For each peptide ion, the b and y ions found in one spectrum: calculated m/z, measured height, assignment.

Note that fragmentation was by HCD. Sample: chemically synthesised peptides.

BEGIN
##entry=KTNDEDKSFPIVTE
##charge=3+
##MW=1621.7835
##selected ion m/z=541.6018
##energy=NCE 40
m/z	Rel. Int.	Ion
148.060	1000	y1
230.150	60	b2
249.108	960	y2
344.193	30	b3
459.220	110	b4
459.712	20	b8^2
533.246	130	b9^2
581.772	50	b10^2
588.262	50	b5
638.314	50	b11^2
703.289	200	b6
831.384	80	b7
918.416	30	b8
1065.485	70	b9
END

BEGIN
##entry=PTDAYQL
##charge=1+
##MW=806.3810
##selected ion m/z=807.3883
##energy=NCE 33
m/z	Rel. Int.	Ion
199.108	100	b2
260.160	70	y2
314.135	860	b3
385.172	1000	b4
548.235	310	b5
676.294	140	b6
END

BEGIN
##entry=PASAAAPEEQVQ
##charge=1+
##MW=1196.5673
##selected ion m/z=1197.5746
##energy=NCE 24
m/z	Rel. Int.	Ion
398.203	60	b5
469.241	190	b6
695.336	110	b8
729.341	1000	y6
800.378	220	y7
824.378	190	b9
871.416	50	y8
942.453	40	y9
952.437	290	b10
1029.485	50	y10
1051.505	560	b11
END

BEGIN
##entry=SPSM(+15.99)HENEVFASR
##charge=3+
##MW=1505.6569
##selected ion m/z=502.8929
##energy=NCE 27
m/z	Rel. Int.	Ion
175.119	30	y1
185.092	90	b2
240.632	70	y4^2
262.151	60	y2
290.166	20	y5^2
333.188	250	y3
343.134	20	b6^2
400.156	90	b7^2
464.677	360	b8^2
480.257	1000	y4
514.211	100	b9^2
544.760	60	y9^2
556.218	20	b5
579.325	230	y5
587.745	10	b10^2
618.277	30	y10^2
661.793	280	y11^2
666.780	10	b12^2
685.261	20	b6
708.367	70	y6
710.320	70	y12^2
799.304	30	b7
822.410	60	y7
928.346	170	b8
951.453	30	y8
1027.415	40	b9
1088.512	20	y9
END

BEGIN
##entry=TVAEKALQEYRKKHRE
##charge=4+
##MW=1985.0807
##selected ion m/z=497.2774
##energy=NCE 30
m/z	Rel. Int.	Ion
201.123	90	b2
508.791	50	y7^2
529.298	120	b5
572.316	50	y13^3
573.312	30	y8^2
595.995	1000	y14^3
629.018	100	y15^3
637.342	50	y9^2
693.884	70	y10^2
729.402	150	y11^2
793.450	70	y12^2
END